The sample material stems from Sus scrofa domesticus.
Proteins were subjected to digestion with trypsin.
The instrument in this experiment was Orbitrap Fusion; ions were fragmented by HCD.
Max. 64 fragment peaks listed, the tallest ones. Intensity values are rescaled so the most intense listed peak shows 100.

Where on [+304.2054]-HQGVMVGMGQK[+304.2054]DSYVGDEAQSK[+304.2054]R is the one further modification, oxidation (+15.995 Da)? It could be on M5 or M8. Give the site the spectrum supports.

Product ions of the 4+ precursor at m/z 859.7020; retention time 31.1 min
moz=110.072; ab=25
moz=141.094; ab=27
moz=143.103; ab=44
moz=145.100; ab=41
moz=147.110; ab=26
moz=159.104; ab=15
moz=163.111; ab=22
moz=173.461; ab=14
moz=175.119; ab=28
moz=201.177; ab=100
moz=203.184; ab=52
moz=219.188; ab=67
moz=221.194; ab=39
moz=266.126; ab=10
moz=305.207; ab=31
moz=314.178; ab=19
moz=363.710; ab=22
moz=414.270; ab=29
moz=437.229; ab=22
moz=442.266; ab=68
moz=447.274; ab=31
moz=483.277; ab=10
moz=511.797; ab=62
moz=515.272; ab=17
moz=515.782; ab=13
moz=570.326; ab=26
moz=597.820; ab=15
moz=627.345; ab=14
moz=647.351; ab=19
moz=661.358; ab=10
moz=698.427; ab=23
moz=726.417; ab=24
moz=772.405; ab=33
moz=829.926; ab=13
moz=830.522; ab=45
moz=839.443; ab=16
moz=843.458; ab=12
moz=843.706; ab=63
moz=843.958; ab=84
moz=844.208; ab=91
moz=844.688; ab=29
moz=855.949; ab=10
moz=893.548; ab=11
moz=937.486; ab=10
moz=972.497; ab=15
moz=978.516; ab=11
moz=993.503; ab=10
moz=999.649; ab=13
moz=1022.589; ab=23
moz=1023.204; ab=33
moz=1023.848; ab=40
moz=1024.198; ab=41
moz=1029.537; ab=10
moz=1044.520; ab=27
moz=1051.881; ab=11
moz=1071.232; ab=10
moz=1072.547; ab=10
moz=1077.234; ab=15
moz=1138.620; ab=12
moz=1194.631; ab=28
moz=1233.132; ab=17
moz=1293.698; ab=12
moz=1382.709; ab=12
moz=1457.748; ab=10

Compatible with b_5^2 at 437.229 and b_7 at 1029.537: M5. Not compatible: M8. The modification is assigned to M5: [+304.2054]-HQGVM[+15.9949]VGMGQK[+304.2054]DSYVGDEAQSK[+304.2054]R.

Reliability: 0.99
Interpreted peaks: 110.072 [immonium H], 175.119 [y_1], 314.178 [b_3^2], 363.710 [b_4^2], 414.270 [a_1], 437.229 [b_5^2], 442.266 [b_1], 447.274 [y_5^2], 511.797 [y_6^2], 515.272 [b_7^2], 570.326 [b_2], 597.820 [y_8^2], 627.345 [b_3], 647.351 [y_9^2], 698.427 [a_4], 726.417 [b_4], 772.405 [y_11^2], 829.926 [y_12^2], 893.548 [y_5], 1022.589 [y_6], 1029.537 [b_7], 1138.620 [y_15^2], 1194.631 [y_8], 1293.698 [y_9]